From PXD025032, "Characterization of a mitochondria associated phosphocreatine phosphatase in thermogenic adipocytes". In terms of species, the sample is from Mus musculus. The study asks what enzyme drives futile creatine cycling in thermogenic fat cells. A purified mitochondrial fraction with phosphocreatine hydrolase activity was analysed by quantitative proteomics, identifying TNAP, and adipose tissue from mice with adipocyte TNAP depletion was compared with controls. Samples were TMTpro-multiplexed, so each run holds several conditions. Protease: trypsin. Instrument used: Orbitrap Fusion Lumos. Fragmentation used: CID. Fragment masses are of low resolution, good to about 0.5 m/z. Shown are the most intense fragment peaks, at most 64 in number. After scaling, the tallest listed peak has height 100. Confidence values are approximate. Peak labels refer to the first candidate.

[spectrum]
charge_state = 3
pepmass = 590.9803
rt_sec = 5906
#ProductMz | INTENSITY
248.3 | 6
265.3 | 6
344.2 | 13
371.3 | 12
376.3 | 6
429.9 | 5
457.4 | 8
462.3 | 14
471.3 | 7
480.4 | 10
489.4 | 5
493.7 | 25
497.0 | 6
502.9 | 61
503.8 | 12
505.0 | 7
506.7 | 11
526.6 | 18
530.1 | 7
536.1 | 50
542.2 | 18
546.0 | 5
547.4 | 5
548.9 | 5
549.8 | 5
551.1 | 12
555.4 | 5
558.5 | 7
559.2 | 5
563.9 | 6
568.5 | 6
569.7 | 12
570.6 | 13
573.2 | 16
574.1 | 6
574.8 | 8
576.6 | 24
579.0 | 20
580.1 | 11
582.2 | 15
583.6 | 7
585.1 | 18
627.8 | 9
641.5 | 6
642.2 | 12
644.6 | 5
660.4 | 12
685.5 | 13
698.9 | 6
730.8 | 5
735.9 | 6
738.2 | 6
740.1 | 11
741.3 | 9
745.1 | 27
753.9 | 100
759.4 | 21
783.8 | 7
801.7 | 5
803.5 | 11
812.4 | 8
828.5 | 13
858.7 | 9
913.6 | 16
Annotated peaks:
mz,ion
265.3,y2+
371.3,y6++ or y10+++
457.4,y8++
480.4,b7++
489.4,y4+
502.9,b12+++
506.7,y9++ or b8-H2O++
536.1,b13+++
559.2,b3+
573.2,b9++
585.1,p-H2O+++
660.4,b4+
685.5,b11++
745.1,b12-H2O++
753.9,b12++
759.4,b5+
803.5,b13++
812.4,y7+
858.7,b6+
913.6,y8+
Candidate sequences: {"(+229.16)-DTLTVVTADHSHVF": "near certain"}
Calculated monoisotopic mass: 1769.9151 Da; Precursor mass error: +2.2 ppm; Bond coverage: 10 of 13; Measured neutral mass: 1769.919 Da; Termini: one end was not made by the enzyme; Order not shown by the fragments: D1-L3, A8-D9